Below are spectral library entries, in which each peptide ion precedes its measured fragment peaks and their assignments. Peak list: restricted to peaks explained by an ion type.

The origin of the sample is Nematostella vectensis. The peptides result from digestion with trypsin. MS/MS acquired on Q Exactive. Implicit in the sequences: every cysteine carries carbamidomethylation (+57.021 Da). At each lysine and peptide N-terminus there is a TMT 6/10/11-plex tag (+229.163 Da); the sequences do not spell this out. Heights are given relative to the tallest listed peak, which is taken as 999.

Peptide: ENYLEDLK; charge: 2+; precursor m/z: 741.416
pico 102.055 intens. 86 <imm E>
pico 230.169 intens. 999 <tag ion>
pico 331.216 intens. 107 <a1>
pico 359.211 intens. 138 <b1>
pico 376.274 intens. 243 <y1>
pico 473.254 intens. 125 <b2>
pico 489.358 intens. 345 <y2>
pico 604.382 intens. 62 <y3>
pico 608.321 intens. 91 <a3>
pico 636.315 intens. 109 <b3>
pico 749.396 intens. 59 <b4>
pico 846.505 intens. 68 <y5>
pico 878.440 intens. 52 <b5>
pico 993.471 intens. 223 <b6>
Confidence in the match: 0.99

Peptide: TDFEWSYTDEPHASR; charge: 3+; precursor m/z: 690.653
pico 102.055 intens. 206 <imm E>
pico 110.071 intens. 106 <imm H>
pico 120.080 intens. 87 <imm F>
pico 136.075 intens. 965 <imm Y>
pico 158.092 intens. 55 <y1-NH3>
pico 159.091 intens. 999 <imm W>
pico 175.118 intens. 201 <y1>
pico 209.102 intens. 50 <internal-HA>
pico 217.081 intens. 98 <internal-TD>
pico 223.107 intens. 138 <internal-SY-CO>
pico 230.169 intens. 245 <tag ion>
pico 245.076 intens. 32 <internal-DE>
pico 251.101 intens. 42 <internal-SY>
pico 262.150 intens. 101 <y2>
pico 331.216 intens. 32 <b1>
pico 333.187 intens. 175 <y3>
pico 446.243 intens. 340 <b2>
pico 470.245 intens. 97 <y4>
pico 549.285 intens. 28 <y5-H2O>
pico 550.271 intens. 68 <y5-NH3>
pico 565.316 intens. 51 <a3>
pico 567.298 intens. 910 <y5>
pico 593.311 intens. 290 <b3>
pico 678.327 intens. 203 <y6-H2O>
pico 694.358 intens. 195 <a4>
pico 696.340 intens. 267 <y6>
pico 722.353 intens. 868 <b4>
pico 811.367 intens. 216 <y7>
pico 880.436 intens. 88 <a5>
pico 908.432 intens. 166 <b5>
pico 912.414 intens. 304 <y8>
pico 967.471 intens. 48 <a6>
pico 977.453 intens. 196 <b6-H2O>
pico 995.463 intens. 196 <b6>
pico 1075.476 intens. 145 <y9>
pico 1144.489 intens. 27 <y10-H2O>
pico 1162.507 intens. 129 <y10>
Confidence in the match: 0.99